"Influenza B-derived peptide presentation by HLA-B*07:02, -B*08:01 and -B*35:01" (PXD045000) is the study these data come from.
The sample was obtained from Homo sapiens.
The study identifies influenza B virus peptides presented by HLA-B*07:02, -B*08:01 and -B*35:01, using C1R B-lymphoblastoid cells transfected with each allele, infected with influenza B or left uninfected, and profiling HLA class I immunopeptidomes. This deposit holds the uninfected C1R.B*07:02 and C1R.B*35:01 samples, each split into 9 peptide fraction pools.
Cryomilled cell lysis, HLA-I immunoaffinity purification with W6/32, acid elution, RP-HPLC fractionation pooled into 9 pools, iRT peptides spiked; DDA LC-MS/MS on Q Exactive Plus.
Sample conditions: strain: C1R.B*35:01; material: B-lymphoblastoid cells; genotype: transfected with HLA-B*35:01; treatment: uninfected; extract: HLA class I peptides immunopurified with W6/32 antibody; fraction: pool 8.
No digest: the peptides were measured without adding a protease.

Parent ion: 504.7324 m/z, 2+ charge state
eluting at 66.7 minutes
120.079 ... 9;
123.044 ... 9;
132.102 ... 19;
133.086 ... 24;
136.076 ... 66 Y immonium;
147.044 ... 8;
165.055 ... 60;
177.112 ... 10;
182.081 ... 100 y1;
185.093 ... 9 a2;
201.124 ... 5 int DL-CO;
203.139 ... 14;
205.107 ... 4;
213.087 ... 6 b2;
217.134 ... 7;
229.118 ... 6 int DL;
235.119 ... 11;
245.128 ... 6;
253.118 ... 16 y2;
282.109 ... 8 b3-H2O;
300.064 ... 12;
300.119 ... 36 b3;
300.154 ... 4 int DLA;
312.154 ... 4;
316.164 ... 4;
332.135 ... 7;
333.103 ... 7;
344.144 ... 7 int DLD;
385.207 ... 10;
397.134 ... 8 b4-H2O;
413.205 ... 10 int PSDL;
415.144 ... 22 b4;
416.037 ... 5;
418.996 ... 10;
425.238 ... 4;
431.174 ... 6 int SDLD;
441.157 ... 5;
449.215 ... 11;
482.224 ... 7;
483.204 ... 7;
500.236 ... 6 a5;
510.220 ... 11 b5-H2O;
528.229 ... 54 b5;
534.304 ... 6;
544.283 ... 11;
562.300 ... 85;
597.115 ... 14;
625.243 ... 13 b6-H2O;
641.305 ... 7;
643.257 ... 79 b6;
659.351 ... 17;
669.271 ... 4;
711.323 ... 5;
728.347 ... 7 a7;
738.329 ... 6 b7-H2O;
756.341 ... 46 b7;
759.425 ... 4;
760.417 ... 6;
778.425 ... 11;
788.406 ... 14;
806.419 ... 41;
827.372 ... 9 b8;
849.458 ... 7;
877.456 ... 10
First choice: DPSDLDLAY (99%)
Elemental formula: C44H65N9O18 | Intensity explained: 51% | Cleavages seen: 7 of 8 | From protein: Ubiquitin carboxyl-terminal hydrolase 34 (USP34, Q70CQ2) | Residues: 1535-1543 | Protein's organism: Homo sapiens | Observed mass: 1007.450 Da | Stretches of unproven order: D1-P2
Looks chimeric with: HPDVLPFAL, charge 2, m/z 504.78; its peaks: 132.102 y1; 203.139 y2; 235.119 b2; 449.215 b4; 562.300 b5; 659.351 b6; 806.419 b7; 877.456 b8